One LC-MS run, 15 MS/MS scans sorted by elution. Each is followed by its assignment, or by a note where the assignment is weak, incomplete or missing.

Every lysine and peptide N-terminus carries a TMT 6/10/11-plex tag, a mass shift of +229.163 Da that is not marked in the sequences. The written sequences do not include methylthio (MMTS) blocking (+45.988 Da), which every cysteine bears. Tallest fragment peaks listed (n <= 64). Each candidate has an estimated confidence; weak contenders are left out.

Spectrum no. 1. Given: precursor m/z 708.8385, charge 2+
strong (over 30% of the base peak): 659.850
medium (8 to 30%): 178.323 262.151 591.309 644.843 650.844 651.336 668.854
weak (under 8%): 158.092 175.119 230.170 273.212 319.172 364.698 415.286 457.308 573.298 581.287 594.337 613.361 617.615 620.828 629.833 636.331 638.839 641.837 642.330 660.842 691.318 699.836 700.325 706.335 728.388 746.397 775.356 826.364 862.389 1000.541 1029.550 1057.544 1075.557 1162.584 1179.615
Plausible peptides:
1. ARSS(ph)DSLESR (prob. 0.80)
2. ARS(ph)SDSLESR (prob. 0.15)
The peaks do not settle the modification site.
Matched peaks (top candidate):
mz,ion
158.092,y_1-NH3
175.119,y_1
230.170,intact tag
262.151,y_2
273.212,a_1
364.698,b_5-H3PO4++
457.308,b_2
573.298,y_5-H2O
591.309,y_5
613.361,b_4-H3PO4
659.850,precursor-H3PO4++
699.836,precursor-H2O++
700.325,precursor-NH3++
706.335,y_6
728.388,b_5-H3PO4
775.356,y_7-H3PO4
826.364,b_5
862.389,y_8-H3PO4
1057.544,b_8-H3PO4

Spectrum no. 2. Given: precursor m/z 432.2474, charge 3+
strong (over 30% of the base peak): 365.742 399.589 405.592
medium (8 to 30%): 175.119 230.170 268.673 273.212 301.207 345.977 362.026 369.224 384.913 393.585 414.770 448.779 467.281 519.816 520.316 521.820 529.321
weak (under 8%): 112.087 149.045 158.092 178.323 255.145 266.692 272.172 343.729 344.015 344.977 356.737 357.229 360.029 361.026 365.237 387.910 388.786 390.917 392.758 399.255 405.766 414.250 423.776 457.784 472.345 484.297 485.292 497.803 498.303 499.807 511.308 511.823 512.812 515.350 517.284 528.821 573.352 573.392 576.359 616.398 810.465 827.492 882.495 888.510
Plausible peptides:
1. APS(ph)PTKR (prob. 0.90)
Matched peaks:
mz,ion
112.087,Imm-R-NH3
158.092,y_1-NH3
175.119,y_1
230.170,intact tag
266.692,y_2++
273.212,a_1
301.207,b_1
356.737,y_4-H2O++
357.229,y_4-NH3++
365.742,y_4++
399.589,precursor-H3PO4+++
448.779,y_6-H3PO4++
467.281,b_3-H3PO4
511.823,b_6-H3PO4++
515.350,y_2-NH3
616.398,y_3-NH3

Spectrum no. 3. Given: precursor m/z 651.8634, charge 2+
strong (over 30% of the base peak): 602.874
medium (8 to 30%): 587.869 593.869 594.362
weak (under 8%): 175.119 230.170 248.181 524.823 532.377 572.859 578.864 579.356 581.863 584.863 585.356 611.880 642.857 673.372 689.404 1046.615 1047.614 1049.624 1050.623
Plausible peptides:
1. S(ph)SISSKR (prob. 0.45)
2. SS(ph)ISSKR (prob. 0.25)
3. SSISS(ph)KR (prob. 0.10)
4. SSIS(ph)SKR (prob. 0.10)
The peaks do not settle the modification site.
Matched peaks (top candidate):
mz,ion
175.119,y_1
230.170,intact tag
532.377,y_2
602.874,precursor-H3PO4++
642.857,precursor-H2O++
673.372,b_5-H3PO4
689.404,y_4-NH3

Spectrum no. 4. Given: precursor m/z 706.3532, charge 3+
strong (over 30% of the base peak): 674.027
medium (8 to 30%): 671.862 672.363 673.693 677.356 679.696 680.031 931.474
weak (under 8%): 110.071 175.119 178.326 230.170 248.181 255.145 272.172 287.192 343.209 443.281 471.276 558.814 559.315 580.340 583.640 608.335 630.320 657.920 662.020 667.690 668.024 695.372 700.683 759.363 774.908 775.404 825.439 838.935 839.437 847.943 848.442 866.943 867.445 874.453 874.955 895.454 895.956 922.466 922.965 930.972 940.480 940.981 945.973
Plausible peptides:
1. GPSHS(ph)PEKESAEAPR (prob. 0.99)
Matched peaks:
mz,ion
110.071,Imm-H
175.119,y_1
230.170,intact tag
255.145,y_2-NH3
272.172,y_2
287.192,b_1
343.209,y_3
443.281,a_3
471.276,b_3
558.814,y_8++
559.315,y_8++ isotope
580.340,a_4
608.335,b_4
630.320,y_6
671.862,y_10++
672.363,y_10++ isotope
673.693,precursor-H3PO4+++
677.356,b_5-H3PO4
700.683,precursor-NH3+++
759.363,y_7
774.908,y_12-H3PO4++
775.404,y_12-H3PO4++ isotope
838.935,b_12-H3PO4++
839.437,b_12-H3PO4++ isotope
866.943,y_14-H3PO4++
874.453,b_13-H3PO4++
874.955,b_13-H3PO4++ isotope

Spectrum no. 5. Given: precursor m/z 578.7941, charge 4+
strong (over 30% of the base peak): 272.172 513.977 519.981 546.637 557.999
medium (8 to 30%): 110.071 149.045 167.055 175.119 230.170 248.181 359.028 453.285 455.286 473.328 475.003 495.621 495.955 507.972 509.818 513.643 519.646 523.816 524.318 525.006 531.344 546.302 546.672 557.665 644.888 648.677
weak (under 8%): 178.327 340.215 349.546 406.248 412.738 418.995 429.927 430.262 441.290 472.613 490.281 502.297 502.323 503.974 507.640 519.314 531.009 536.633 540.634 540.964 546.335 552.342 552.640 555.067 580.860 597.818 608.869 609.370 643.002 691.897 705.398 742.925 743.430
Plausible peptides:
1. QKGHHIGAQS(ph)VEDDPR (prob. 0.99)
Matched peaks:
mz,ion
110.071,Imm-H
175.119,y_1
230.170,intact tag
272.172,y_2
349.546,b_5+++
406.248,b_7+++
429.927,b_8+++
430.262,b_8+++ isotope
455.286,b_4++
472.613,b_9+++
523.816,b_5++
552.342,KGH internal
608.869,b_7++
609.370,b_7++ isotope
742.925,b_10-H3PO4++
743.430,b_10-H3PO4++ isotope

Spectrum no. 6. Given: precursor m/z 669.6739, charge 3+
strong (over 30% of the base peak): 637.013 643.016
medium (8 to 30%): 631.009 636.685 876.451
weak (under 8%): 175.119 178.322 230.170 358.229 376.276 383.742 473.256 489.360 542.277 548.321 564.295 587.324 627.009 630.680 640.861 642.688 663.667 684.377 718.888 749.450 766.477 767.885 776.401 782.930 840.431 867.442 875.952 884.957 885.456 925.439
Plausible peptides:
1. QDS(ph)SGQSLESFKR (prob. 0.85)
Matched peaks:
mz,ion
175.119,y_1
230.170,intact tag
358.229,b_1
383.742,y_4++
473.256,b_2
542.277,b_3-H3PO4
548.321,y_7++
637.013,precursor-H3PO4+++
640.861,y_9++
663.667,precursor-H2O+++
684.377,y_10++
718.888,y_11-H3PO4++
749.450,y_4-NH3
766.477,y_4
776.401,y_12-H3PO4++

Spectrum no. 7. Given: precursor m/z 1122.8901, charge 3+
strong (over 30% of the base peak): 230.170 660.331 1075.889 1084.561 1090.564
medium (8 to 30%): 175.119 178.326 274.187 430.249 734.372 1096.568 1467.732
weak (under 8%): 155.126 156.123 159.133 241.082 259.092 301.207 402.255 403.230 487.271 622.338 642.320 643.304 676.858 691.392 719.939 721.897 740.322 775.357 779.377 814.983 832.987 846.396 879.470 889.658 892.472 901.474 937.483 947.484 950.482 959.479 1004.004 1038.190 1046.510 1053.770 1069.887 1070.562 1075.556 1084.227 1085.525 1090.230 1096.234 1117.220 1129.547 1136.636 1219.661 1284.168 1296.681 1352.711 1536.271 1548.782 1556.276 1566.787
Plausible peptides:
1. AEGYEKTDDVSEKT(ph)SLADQEEVR (prob. 0.70)
2. AEGYEKTDDVS(ph)EKTSLADQEEVR (prob. 0.20)
3. AEGYEKTDDVSEKTS(ph)LADQEEVR (prob. 0.10)
The peaks do not settle the modification site.
Matched peaks (top candidate):
mz,ion
175.119,y_1
230.170,intact tag
274.187,y_2
301.207,b_1
402.255,a_2
403.230,y_3
430.249,b_2
487.271,b_3
642.320,y_5-H2O
643.304,y_5-NH3
660.331,y_5
676.858,b_8++
734.372,b_9++
775.357,y_6
779.377,b_5
846.396,y_7
901.474,y_14-H3PO4++
959.479,y_8
1046.510,y_9
1070.562,b_13++
1090.230,precursor-H3PO4+++
1117.220,precursor-NH3+++
1129.547,y_10-H3PO4
1136.636,b_6
1219.661,b_7-H2O
1352.711,b_8
1467.732,b_9
1548.782,b_10-H2O

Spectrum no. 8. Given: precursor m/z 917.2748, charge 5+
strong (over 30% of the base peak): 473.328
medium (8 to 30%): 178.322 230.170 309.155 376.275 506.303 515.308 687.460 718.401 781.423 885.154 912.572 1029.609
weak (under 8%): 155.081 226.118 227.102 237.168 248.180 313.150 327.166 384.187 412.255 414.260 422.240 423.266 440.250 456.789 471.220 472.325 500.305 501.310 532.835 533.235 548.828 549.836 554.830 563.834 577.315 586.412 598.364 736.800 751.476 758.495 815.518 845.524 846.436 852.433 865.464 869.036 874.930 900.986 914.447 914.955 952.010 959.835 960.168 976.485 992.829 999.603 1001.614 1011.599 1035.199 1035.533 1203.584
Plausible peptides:
1. GNKSPSPPPDGS(ph)PAATPEIRVNHEPEPASGASPGATIPK (prob. 0.85)
Matched peaks:
mz,ion
155.081,PG internal
226.118,PGA internal
227.102,PE internal
230.170,intact tag
237.168,y_2++
313.150,PASG internal
327.166,PGAT internal
376.275,y_1
384.187,PASGA internal
414.260,b_4-H2O++
423.266,b_4++
440.250,PGATI internal
456.789,y_7++
471.220,PASGAS internal
473.328,y_2
500.305,y_8++
506.303,b_6-H2O++
515.308,b_6++
554.830,b_7-H2O++
563.834,b_7++
586.412,y_3
687.460,y_4
718.401,b_10++
758.495,b_3
781.423,b_12-H3PO4++
815.518,y_6
845.524,b_4
900.986,b_15-H3PO4++
912.572,y_7
914.447,b_14++
914.955,b_14++ isotope
999.603,y_8
1001.614,a_6
1011.599,b_6-H2O
1029.609,b_6

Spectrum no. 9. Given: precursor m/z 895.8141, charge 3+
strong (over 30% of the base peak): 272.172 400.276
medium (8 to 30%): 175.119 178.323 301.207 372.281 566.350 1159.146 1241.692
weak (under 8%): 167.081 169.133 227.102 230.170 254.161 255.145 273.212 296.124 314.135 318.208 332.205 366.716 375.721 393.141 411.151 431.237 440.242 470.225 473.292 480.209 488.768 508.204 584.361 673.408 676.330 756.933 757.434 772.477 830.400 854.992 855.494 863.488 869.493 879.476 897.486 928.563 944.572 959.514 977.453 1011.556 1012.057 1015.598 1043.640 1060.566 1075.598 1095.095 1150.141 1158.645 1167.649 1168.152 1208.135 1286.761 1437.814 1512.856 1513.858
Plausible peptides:
1. AVPS(ph)PSEPVPESGVVSIKDPR (prob. 0.90)
2. AVPSPS(ph)EPVPESGVVSIKDPR (prob. 0.05)
The peaks do not settle the modification site.
Matched peaks (top candidate):
mz,ion
175.119,y_1
227.102,EP internal
230.170,intact tag
254.161,y_2-H2O
255.145,y_2-NH3
272.172,y_2
273.212,a_1
296.124,PSE-H2O internal
301.207,b_1
314.135,PSE internal
372.281,a_2
400.276,b_2
470.225,PESGV internal
473.292,KD internal
566.350,b_4-H3PO4
673.408,SIKD internal
756.933,y_12++
757.434,y_12++ isotope
830.400,b_6-H2O
854.992,y_14++
855.494,y_14++ isotope
879.476,b_7-H3PO4
944.572,y_6
977.453,b_7
1011.556,y_17++
1012.057,y_17++ isotope
1043.640,y_7
1075.598,b_9-H3PO4
1158.645,b_19-H3PO4++
1286.761,y_10
1512.856,y_12
1513.858,y_12 isotope

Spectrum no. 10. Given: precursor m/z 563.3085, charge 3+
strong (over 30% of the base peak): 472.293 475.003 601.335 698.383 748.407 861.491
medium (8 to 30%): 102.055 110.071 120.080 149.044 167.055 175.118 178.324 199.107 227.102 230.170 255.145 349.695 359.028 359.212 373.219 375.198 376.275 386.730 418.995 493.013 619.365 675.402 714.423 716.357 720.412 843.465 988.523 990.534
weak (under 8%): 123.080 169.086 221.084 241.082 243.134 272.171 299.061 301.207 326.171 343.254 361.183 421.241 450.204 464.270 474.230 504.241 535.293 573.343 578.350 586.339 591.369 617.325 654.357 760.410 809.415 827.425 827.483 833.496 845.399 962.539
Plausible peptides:
1. ELFELEPEVTPR (prob. 0.99)
Matched peaks:
mz,ion
102.055,Imm-E
120.080,Imm-F
175.118,y_1
199.107,TP internal
227.102,EP internal
230.170,intact tag
243.134,EL internal
255.145,y_2-NH3
272.171,y_2
326.171,PEV internal
349.695,y_6++
359.212,b_1
373.219,y_3
472.293,b_2
591.369,a_3
601.335,y_5
619.365,b_3
698.383,y_6
720.412,a_4
748.407,b_4
809.415,y_7-H2O
827.425,y_7
833.496,a_5
861.491,b_5
962.539,a_6
990.534,b_6

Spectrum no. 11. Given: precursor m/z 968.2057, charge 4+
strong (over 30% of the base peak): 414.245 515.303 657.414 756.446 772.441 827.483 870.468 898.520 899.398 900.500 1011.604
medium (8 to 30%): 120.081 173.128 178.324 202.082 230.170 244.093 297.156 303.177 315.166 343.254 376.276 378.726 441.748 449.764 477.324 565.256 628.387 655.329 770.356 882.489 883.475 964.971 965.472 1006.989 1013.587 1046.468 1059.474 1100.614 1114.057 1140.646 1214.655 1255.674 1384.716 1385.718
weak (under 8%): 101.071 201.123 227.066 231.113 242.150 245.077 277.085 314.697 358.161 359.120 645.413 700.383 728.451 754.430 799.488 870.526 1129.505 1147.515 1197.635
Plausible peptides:
1. YFDDEFTAQSITIT(ph)PPDRYDSLDPLELDQR (prob. 0.35)
2. YFDDEFTAQS(ph)ITITPPDRYDSLDPLELDQR (prob. 0.20)
3. YFDDEFTAQSITITPPDRY(ph)DSLDPLELDQR (prob. 0.20)
4. YFDDEFTAQSIT(ph)ITPPDRYDSLDPLELDQR (prob. 0.10)
The peaks do not settle the modification site.
Matched peaks (top candidate):
mz,ion
101.071,Imm-Q
120.081,Imm-F
230.170,intact tag
303.177,y_2
655.329,b_3
770.356,b_4
870.468,y_7
899.398,b_5
964.971,y_16++
965.472,y_16++ isotope
1046.468,b_6
1129.505,b_7-H2O
1147.515,b_7

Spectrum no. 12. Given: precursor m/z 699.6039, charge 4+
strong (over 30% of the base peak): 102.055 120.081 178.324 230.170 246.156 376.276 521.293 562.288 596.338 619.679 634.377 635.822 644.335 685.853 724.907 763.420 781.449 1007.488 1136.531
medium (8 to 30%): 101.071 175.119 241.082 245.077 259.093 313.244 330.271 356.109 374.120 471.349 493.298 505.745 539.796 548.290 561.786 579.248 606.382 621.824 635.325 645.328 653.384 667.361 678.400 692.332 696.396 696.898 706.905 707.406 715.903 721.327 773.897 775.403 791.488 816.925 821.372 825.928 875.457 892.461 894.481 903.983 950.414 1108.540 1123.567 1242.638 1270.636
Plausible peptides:
1. SGFIEEDELGSILKGFS(ph)SDAR (prob. 0.50)
2. SGFIEEDELGSILKGFSS(ph)DAR (prob. 0.45)
The peaks do not settle the modification site.
Matched peaks (top candidate):
mz,ion
102.055,Imm-E
120.081,Imm-F
175.119,y_1
230.170,intact tag
241.082,EE-H2O internal
245.077,ED internal
246.156,y_2
259.093,EE internal
356.109,EED-H2O internal
374.120,EED internal
471.349,LK internal
493.298,a_3
521.293,b_3
539.796,y_8-H3PO4++
596.338,y_9-H3PO4++
606.382,a_4
634.377,b_4
645.328,y_9++
696.396,y_11-H3PO4++
696.898,y_11-H3PO4++ isotope
721.327,y_7-H3PO4
724.907,y_12-H3PO4++
763.420,b_5
773.897,y_12++
781.449,y_13-H3PO4++
892.461,b_6
1007.488,b_7
1108.540,a_8
1136.531,b_8

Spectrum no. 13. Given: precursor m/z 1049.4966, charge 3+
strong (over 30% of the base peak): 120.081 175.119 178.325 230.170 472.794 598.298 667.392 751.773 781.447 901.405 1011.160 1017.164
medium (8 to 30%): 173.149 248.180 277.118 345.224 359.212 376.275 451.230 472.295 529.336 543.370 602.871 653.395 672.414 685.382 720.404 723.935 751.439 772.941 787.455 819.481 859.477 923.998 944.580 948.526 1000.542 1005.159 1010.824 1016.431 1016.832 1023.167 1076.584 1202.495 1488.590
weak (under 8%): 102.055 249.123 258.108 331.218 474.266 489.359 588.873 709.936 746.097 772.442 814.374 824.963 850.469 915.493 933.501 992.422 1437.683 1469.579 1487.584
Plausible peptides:
1. ELKDLFELDSS(ph)EGEDSTDFFER (prob. 0.80)
2. ELKDLFELDS(ph)SEGEDSTDFFER (prob. 0.10)
The peaks do not settle the modification site.
Matched peaks (top candidate):
mz,ion
102.055,Imm-E
120.081,Imm-F
175.119,y_1
230.170,intact tag
249.123,FE-CO internal
277.118,FE internal
331.218,a_1
359.212,b_1
451.230,y_3
472.295,b_2
472.794,b_4++
529.336,b_5++
598.298,y_4
602.871,b_6++
667.392,b_7++
723.935,b_8++
772.442,b_9-H2O++
772.941,b_9-NH3++
781.447,b_9++
814.374,y_6
824.963,b_10++
859.477,b_11-H3PO4++
901.405,y_7
923.998,b_12-H3PO4++
944.580,b_4
1016.431,y_8
1016.832,precursor-H3PO4+++
1202.495,y_10
1437.683,b_21-H3PO4++
1487.584,y_13-H3PO4
1488.590,y_13-H3PO4 isotope

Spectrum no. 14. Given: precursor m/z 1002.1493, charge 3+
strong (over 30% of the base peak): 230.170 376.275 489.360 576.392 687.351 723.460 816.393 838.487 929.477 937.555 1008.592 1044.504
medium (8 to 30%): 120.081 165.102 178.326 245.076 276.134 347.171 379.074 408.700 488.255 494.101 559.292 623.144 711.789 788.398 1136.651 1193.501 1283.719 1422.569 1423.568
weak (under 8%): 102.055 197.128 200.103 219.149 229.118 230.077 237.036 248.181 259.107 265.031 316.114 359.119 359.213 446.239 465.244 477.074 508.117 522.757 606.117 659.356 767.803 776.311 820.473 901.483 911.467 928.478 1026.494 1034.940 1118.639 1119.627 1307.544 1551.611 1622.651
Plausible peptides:
1. EEAQEIDCNDEAVFQAVDFSLK (prob. 0.99)
Matched peaks:
mz,ion
102.055,Imm-E
120.081,Imm-F
200.103,AQ internal
229.118,ID internal
230.077,ND internal
230.170,intact tag
237.036,DC-CO internal
245.076,DE internal
265.031,DC internal
276.134,FQ internal
316.114,DEA internal
347.171,FQA internal
359.119,NDE internal
359.213,b_1
376.275,y_1
379.074,DCN internal
446.239,AVFQ internal
488.255,b_2
489.360,y_2
494.101,DCND internal
508.117,CNDE internal
559.292,b_3
576.392,y_3
659.356,a_4
687.351,b_4
723.460,y_4
788.398,a_5
816.393,b_5
820.473,y_5-H2O
838.487,y_5
901.483,a_6
911.467,b_6-H2O
929.477,b_6
937.555,y_6
1008.592,y_7
1026.494,b_7-H2O
1044.504,b_7
1118.639,y_8-H2O
1119.627,y_8-NH3
1136.651,y_8
1193.501,b_8
1283.719,y_9
1307.544,b_9
1422.569,b_10
1423.568,b_10 isotope
1551.611,b_11
1622.651,b_12

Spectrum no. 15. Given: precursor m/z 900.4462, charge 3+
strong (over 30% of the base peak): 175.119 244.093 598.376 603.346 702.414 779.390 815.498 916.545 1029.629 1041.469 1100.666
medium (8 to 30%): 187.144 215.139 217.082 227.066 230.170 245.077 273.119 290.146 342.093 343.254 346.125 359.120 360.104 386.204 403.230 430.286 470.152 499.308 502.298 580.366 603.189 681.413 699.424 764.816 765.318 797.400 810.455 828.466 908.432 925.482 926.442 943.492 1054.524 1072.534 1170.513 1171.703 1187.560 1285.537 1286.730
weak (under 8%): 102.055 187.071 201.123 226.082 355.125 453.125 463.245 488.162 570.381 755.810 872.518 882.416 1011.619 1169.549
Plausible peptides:
1. LSS(ph)VTEDEDQDAALTIVTVLDR (prob. 0.95)
Matched peaks:
mz,ion
102.055,Imm-E
175.119,y_1
187.071,DA internal
187.144,LT-CO internal
201.123,VT internal
215.139,LT internal
217.082,ED-CO internal
227.066,ED-H2O internal
230.170,intact tag
244.093,DQ internal
245.077,ED internal
273.119,y_2-NH3
290.146,y_2
342.093,DED-H2O internal
343.254,b_1
346.125,TED internal
359.120,DQD internal
360.104,DED internal
386.204,y_3-NH3
403.230,y_3
430.286,b_2
488.162,DEDQ internal
499.308,b_3-H3PO4
502.298,y_4
598.376,b_4-H3PO4
603.346,y_5
699.424,b_5-H3PO4
702.414,y_6
779.390,b_5-H2O
797.400,b_5
815.498,y_7
828.466,b_6-H3PO4
908.432,b_6-H2O
916.545,y_8
926.442,b_6
943.492,b_7-H3PO4
1011.619,y_9-H2O
1029.629,y_9
1041.469,b_7
1072.534,b_8-H3PO4
1100.666,y_10
1170.513,b_8
1171.703,y_11
1187.560,b_9-H3PO4
1285.537,b_9
1286.730,y_12

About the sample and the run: The analysed material came from Mus musculus. Tissue proteins extracted, trypsin digested, TMT 10-plex labeled and pooled; acetyl-lysine immunoaffinity enrichment, then TiO2 phosphopeptide enrichment of flow-through; 2D nanoLC-MS/MS on Dionex UltiMate 3000 with Orbitrap Fusion Lumos, MS2 quantification. The protease used was trypsin. Measurements were performed with Orbitrap Fusion Lumos as the instrument.